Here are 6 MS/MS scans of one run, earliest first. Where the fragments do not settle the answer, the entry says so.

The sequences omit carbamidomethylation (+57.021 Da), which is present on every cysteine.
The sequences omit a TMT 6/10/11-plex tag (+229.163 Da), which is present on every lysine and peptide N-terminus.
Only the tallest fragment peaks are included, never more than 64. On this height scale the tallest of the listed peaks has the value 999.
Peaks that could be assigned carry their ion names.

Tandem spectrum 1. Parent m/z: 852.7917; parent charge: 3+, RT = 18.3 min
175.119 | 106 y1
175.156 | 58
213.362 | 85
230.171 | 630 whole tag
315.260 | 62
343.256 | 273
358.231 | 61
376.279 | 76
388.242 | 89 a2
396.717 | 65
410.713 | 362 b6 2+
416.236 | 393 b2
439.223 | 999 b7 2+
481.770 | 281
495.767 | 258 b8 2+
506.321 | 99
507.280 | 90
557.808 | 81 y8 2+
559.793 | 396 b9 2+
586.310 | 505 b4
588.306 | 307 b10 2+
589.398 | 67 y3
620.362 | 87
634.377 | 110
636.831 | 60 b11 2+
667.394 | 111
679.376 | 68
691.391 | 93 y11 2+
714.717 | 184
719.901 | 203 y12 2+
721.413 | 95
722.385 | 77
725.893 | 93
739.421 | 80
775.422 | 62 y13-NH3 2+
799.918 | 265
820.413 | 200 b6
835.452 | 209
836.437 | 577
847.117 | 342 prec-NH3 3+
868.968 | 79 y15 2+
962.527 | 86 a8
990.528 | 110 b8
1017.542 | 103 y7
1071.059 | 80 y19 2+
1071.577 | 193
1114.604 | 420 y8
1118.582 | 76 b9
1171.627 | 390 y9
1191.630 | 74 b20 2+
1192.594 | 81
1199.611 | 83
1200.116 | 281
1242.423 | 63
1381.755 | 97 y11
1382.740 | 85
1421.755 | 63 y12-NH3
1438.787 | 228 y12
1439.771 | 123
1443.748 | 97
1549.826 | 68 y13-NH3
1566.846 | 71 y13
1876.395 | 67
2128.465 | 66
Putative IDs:
* GEP[+15.9949]GPHGIQGPIGPP[+15.9949]GEEGKR (0.70)
* something unlisted (0.30)
Neutral mass: 2555.353 Da

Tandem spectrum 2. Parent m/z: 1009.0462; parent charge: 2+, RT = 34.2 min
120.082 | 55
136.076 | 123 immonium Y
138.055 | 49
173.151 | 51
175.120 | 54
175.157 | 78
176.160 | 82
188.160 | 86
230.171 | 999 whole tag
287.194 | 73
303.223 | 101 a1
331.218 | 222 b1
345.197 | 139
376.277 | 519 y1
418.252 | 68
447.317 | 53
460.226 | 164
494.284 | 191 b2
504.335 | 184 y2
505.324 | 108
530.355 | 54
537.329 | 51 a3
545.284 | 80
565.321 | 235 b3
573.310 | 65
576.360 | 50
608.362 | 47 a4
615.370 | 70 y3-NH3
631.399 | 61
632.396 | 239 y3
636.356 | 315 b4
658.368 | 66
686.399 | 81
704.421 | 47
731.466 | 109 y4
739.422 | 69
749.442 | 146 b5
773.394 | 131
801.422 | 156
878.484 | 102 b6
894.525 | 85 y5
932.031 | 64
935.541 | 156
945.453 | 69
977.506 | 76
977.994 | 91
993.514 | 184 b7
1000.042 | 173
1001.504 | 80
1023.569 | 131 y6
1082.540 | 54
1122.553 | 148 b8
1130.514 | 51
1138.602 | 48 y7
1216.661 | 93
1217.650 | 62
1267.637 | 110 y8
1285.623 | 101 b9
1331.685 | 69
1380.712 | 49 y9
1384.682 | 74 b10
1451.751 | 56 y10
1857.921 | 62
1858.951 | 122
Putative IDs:
* TYAAIEDEYVQQK selected as M+1 (0.99)
Theoretical neutral mass: 2015.0617 Da; Source protein: Apolipoprotein L3 (APOL3, O95236); Location: 132-144; Neutral mass: 2016.078 Da (M+1 peak); Order taken from the database: none

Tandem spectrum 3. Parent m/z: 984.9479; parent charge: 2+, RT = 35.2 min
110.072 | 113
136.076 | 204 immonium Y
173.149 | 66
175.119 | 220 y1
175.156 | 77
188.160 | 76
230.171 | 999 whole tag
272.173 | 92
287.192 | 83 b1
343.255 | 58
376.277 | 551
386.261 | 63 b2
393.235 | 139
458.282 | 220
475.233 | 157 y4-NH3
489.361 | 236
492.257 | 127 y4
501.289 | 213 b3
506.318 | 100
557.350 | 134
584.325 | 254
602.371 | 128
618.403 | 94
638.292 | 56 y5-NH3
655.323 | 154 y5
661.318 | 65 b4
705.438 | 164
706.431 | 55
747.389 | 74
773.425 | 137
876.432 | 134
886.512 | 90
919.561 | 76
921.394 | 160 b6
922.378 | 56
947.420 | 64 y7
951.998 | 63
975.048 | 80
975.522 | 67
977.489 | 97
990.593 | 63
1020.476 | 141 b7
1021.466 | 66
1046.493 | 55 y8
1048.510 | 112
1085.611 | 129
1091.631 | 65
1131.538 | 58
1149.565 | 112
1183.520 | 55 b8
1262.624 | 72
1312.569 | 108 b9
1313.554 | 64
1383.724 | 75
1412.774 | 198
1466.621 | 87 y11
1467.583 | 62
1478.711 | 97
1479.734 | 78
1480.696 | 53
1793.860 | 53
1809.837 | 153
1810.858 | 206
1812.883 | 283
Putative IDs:
* GVDCMEVYEYPGYR selected as M+2 (0.99)
Theoretical neutral mass: 1965.8804 Da; Source protein: Thrombospondin-3 (THBS3, P49746); Location: 286-299; Neutral mass: 1967.881 Da (M+2 peak); Order taken from the database: M5-E6, P11-Y13

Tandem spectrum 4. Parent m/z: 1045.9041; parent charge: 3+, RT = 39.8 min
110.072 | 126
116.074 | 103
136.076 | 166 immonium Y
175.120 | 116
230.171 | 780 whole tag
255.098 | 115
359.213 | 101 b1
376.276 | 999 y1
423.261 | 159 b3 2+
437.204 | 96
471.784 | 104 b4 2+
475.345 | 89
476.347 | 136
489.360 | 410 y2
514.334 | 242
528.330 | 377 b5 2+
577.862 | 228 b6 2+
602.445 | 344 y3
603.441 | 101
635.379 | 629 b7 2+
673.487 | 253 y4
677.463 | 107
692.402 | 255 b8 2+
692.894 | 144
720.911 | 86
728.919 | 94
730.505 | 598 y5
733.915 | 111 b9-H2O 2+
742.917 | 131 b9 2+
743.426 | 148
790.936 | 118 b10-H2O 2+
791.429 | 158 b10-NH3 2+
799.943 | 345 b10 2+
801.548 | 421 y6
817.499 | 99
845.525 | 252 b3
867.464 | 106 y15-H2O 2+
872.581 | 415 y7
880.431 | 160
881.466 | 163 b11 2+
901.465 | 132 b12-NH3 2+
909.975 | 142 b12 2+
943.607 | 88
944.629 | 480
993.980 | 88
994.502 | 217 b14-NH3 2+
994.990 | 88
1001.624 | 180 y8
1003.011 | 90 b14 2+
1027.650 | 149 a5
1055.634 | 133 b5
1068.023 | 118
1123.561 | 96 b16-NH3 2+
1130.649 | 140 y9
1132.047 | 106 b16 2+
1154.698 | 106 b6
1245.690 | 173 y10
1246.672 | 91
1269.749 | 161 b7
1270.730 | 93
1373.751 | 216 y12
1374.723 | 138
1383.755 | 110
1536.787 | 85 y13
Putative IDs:
* EKEPIVDNTNYGADEEAAGALLK selected as M+1 (0.99)
Theoretical neutral mass: 3133.6752 Da; Source protein: Spectrin alpha chain, erythrocytic 1 (SPTA1, P02549); Location: 917-939; Neutral mass: 3134.690 Da (M+1 peak); Order taken from the database: K2-E3

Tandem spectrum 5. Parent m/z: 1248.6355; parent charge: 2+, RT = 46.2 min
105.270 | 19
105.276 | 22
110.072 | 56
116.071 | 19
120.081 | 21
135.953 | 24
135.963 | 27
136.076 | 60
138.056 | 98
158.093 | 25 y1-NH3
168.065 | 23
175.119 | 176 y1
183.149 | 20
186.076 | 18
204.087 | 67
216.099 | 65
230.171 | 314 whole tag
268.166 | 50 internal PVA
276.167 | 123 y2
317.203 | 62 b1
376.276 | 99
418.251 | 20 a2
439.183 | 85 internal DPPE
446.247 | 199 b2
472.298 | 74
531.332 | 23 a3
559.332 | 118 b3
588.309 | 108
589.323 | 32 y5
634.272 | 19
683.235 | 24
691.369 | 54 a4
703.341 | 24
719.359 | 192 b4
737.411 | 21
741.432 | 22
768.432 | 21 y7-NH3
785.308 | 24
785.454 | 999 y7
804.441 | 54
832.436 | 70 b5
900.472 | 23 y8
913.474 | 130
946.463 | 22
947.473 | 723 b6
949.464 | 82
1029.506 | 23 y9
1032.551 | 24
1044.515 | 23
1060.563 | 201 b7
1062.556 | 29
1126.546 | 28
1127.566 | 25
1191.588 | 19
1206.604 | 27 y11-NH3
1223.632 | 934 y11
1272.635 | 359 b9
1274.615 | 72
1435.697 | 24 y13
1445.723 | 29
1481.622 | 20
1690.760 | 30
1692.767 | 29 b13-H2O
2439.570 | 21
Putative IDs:
* SELCLDLPDPPEDPVALETR selected as M+1 (0.99)
Theoretical neutral mass: 2494.2464 Da; Source protein: KN motif and ankyrin repeat domain-containing protein 2 (KANK2, Q63ZY3); Location: 246-265; Neutral mass: 2495.256 Da (M+1 peak); Order taken from the database: P8-D9, P14-V15, A16-E18

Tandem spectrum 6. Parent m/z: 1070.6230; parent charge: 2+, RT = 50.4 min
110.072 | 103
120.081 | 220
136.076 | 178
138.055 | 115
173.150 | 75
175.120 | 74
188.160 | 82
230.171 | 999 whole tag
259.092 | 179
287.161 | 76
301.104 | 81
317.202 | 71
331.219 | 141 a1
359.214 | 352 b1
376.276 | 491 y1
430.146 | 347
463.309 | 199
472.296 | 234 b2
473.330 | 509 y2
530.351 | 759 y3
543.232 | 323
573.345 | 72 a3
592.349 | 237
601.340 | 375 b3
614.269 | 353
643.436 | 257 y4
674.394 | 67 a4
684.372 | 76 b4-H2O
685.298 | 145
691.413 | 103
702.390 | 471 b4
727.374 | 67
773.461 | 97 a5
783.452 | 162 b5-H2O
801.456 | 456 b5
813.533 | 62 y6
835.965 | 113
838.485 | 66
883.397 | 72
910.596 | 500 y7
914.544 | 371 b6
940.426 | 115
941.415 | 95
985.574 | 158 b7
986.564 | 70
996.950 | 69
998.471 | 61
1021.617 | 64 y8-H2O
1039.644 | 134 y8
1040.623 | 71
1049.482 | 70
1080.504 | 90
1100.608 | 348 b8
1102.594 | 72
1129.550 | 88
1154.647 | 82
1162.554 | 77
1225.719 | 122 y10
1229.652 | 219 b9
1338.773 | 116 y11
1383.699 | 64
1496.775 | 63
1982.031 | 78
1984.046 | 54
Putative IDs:
* ELETVLADEPGLLGPK selected as M+1 (0.99)
Theoretical neutral mass: 2138.2240 Da; Source protein: Nck-associated protein 1-like (NCKAP1L, P55160); Location: 350-365; Neutral mass: 2139.231 Da (M+1 peak); Order taken from the database: G11-L12

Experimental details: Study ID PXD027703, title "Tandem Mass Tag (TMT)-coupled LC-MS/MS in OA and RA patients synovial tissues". Material from Homo sapiens was analysed. Quantitative proteomics comparing synovial tissue from rheumatoid arthritis and osteoarthritis patients undergoing joint replacement. Patient samples were pooled into three groups per disease, TMT-labelled, combined into one multiplex and fractionated by high pH reversed phase; each run is one fraction of the mixed sample. Conditions of this sample: run type: fraction series; material: synovial tissue; mixed groups: rheumatoid arthritis pools and osteoarthritis pools; extract: high pH reversed-phase peptide fraction. The proteins were cleaved with trypsin. Spectra from Q Exactive, fragmentation method HCD.